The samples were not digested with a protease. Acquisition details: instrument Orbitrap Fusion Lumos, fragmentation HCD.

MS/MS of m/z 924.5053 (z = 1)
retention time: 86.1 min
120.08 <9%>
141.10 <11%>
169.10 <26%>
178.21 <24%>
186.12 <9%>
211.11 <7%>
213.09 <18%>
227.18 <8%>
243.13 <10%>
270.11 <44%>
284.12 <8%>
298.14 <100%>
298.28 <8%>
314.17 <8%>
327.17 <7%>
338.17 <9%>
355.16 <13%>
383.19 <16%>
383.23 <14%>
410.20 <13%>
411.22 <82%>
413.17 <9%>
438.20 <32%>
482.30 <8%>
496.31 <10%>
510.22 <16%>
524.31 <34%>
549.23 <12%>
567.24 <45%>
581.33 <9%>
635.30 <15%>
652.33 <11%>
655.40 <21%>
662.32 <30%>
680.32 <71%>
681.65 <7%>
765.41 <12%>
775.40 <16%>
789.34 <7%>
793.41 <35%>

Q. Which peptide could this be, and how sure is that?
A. GPDPAELLL [0.99]

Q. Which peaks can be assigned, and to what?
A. int(PAE) 298.14, int(PAEL) 411.22, b7 680.32, b6 567.24, b3 270.11, b8 793.41, int(PAELL) 524.31, b5 438.20, b7-H2O 662.32, y6 655.40, b8-H2O 775.40, int(PDPAE) 510.22, a5 410.20, a8 765.41, b6-H2O 549.23, a7 652.33, int(DPAE) 413.17, y2-H2O 227.18, int(DPA) 284.12, int(AEL) 314.17

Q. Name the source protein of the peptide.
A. Nuclear envelope pore membrane protein POM 121 (POM121, Q96HA1), residues 128 to 136 (not unique: other genes encoding it, 1).

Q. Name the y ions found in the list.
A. y6.

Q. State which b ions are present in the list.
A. b3, b5, b6, b7 and b8.

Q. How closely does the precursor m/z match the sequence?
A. Theory gives m/z 924.5037; the error is then +1.8 ppm.